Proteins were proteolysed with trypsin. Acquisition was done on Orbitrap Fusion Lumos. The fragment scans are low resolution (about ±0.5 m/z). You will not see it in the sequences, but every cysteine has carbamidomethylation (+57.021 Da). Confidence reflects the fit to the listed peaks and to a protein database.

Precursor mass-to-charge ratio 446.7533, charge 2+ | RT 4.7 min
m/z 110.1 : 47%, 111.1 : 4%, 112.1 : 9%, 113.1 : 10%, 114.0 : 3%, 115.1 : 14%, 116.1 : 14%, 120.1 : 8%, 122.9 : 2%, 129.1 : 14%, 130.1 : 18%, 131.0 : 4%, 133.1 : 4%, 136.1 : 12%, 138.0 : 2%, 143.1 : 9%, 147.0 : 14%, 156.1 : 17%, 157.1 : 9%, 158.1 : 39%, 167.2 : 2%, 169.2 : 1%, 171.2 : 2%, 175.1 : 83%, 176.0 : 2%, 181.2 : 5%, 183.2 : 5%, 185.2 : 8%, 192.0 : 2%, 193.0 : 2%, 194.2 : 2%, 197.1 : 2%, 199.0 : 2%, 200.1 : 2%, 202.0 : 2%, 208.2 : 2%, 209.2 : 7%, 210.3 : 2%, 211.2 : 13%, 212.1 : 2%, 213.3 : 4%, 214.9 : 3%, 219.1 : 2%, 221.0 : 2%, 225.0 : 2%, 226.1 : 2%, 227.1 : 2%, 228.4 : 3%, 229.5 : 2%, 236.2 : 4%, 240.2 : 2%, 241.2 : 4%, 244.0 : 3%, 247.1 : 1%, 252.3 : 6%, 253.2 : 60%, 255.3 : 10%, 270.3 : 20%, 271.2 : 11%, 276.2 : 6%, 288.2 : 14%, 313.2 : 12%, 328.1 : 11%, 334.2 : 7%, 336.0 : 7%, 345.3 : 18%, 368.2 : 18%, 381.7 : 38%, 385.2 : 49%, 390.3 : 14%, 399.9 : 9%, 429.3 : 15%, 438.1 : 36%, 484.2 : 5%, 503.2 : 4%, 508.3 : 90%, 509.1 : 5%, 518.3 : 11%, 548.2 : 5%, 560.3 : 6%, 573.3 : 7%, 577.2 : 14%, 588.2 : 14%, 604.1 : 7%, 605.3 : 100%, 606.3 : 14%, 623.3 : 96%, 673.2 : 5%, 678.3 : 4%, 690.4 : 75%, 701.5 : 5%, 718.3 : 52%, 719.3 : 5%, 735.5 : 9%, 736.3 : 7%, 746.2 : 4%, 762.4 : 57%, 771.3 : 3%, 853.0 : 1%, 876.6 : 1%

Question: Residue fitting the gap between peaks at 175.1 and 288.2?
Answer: The interval measures 113.1 and matches leucine or isoleucine (L/I), residue mass 113.1.

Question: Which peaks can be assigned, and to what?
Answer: 136.1 imm Y, 158.1 y1-NH3, 175.1 y1, 252.3 b2-H2O, 253.2 b2-NH3, 270.3 b2, 288.2 y2, 328.1 y3-NH3, 345.3 y3, 368.2 b3-NH3, 385.2 b3, 390.3 y6++, 438.1 prec-H2O++, 508.3 y4, 509.1 y4 isotope, 548.2 b4, 588.2 b5-NH3, 605.3 b5, 623.3 y5, 718.3 b6, 719.3 b6 isotope, 762.4 y6-NH3

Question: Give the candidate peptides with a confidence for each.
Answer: LRDYGIR (0.99)

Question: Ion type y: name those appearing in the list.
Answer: y1, y2, y3, y4, y5 and y6.

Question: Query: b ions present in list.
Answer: b2, b3, b4, b5 and b6.